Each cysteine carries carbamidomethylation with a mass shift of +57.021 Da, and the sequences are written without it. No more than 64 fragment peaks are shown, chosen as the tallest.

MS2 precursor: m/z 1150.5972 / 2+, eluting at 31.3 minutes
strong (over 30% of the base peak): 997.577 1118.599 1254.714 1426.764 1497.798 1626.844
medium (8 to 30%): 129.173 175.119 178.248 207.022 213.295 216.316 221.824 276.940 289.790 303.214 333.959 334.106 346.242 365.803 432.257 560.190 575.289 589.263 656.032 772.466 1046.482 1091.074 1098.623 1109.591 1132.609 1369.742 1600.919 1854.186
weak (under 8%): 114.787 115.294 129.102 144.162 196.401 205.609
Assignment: LKDM[Oxidation]AVEAGN[Deamidated]GVTPQQLVEKR [99%]
Elemental formula: C97H166N28O34S; Theoretical neutral mass: 2299.1842 Da; Precursor mass error: -1.9 ppm; Neutral mass: 2299.180 Da; Residues the ladder does not order: L1-A5, G11-V12, P14-Q15, Q16-V18
Explained peaks: [(175.119, "y1"), (303.214, "y2"), (334.106, "int. DM[Oxidation]A"), (432.257, "y3"), (575.289, "b5"), (772.466, "y6"), (997.577, "y8"), (1046.482, "b10"), (1098.623, "y9"), (1118.599, "prec-CH4SO²⁺"), (1254.714, "y11"), (1369.742, "y12"), (1426.764, "y13"), (1497.798, "y14"), (1626.844, "y15")]

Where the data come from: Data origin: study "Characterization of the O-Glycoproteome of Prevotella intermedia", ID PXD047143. The biological material was derived from Prevotella intermedia ATCC 25611 = DSM 20706. Proteins were digested with trypsin. For these measurements the instrument was Orbitrap Fusion Lumos.